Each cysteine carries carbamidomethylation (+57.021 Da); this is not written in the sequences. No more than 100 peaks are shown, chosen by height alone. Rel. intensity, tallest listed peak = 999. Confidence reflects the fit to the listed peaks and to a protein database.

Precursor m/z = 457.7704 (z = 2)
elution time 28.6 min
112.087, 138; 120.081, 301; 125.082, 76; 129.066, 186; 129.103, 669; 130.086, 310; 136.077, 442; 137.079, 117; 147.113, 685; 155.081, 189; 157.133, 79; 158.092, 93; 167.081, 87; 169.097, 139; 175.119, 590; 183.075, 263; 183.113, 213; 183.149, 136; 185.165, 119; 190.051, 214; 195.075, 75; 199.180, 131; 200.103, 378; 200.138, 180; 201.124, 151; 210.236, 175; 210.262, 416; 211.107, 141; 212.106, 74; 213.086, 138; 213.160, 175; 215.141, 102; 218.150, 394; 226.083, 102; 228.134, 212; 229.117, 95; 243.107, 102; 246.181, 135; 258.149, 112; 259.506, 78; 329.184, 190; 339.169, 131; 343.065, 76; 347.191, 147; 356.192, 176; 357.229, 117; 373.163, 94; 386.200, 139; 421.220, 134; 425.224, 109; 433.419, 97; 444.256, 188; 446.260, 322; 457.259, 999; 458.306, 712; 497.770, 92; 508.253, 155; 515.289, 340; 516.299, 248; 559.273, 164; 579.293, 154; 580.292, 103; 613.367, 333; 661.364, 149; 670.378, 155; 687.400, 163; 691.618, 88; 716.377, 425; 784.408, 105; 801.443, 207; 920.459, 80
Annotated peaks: 147.113: y1 +K, 218.150: y2 +A, 347.191: y3 +E, 446.260: y4 +V, 687.400: y6 +QL, 801.443: y7 +N, 228.134: b2 +LN, 356.192: b3 +Q, 129.103: y1-H2O, 130.086: y1-NH3, 201.124: y2-NH3, 329.184: y3-H2O, 670.378: y6-NH3, 211.107: b2-NH3, 339.169: b3-NH3, 200.138: a2
Leading candidate: LNQLVEAK (99%)
PTMs: none
Error: +3.2 ppm
Matched intensity: 28%
Bonds covered: 7 of 7
Source protein: Cell division cycle protein 23 homolog (CDC23, Q9UJX2)
Measured neutral mass: 913.526 Da

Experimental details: Biological source: Homo sapiens. Digestion of the proteins employed trypsin. These are HCD spectra acquired on LTQ Orbitrap.